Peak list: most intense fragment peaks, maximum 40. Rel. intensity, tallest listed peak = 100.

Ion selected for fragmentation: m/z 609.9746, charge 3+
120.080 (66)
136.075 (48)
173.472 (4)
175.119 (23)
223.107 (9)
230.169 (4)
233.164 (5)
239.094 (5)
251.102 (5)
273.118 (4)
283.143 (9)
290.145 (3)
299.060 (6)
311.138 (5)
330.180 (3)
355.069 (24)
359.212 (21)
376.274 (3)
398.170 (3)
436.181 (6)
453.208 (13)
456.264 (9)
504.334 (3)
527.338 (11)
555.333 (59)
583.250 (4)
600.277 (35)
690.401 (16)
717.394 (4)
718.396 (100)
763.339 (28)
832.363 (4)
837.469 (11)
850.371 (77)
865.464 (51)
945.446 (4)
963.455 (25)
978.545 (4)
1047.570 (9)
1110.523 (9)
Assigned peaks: {"120.080": "F immonium", "136.075": "Y immonium", "175.119": "y1", "223.107": "int(SY-CO)", "230.169": "whole tag", "251.102": "int(SY)", "273.118": "y2-NH3", "283.143": "int(YF-CO)", "290.145": "y2", "311.138": "int(YF)", "359.212": "b1", "398.170": "int(SYF)", "436.181": "y3-NH3", "453.208": "y3", "456.264": "b2", "527.338": "a3", "555.333": "b3", "583.250": "y4-NH3", "600.277": "y4", "690.401": "a4", "718.396": "b4", "763.339": "y5", "832.363": "y6-H2O", "837.469": "a5", "850.371": "y6", "865.464": "b5", "945.446": "y7-H2O", "963.455": "y7", "978.545": "b6", "1047.570": "b7-H2O", "1110.523": "y8"}
Candidate sequences:
1) (+229.16)-EPVYFLSYFYDR: 99%
Monoisotopic mass: 1826.9082 Da; Precursor error: -3.4 ppm; Bonds covered: 11 of 11; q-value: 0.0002; From protein: guanosine-diphosphatase (CTHT_0066010, G0SGE3); Observed mass: 1826.902 Da; Stretches of unproven order: none

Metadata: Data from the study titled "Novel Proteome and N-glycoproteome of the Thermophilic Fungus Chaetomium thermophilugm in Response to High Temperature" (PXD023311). The specimen is from Thermochaetoides thermophila. Enzymatic digestion was performed using trypsin. The measurements used Q Exactive Plus as the mass spectrometer and HCD for fragmentation.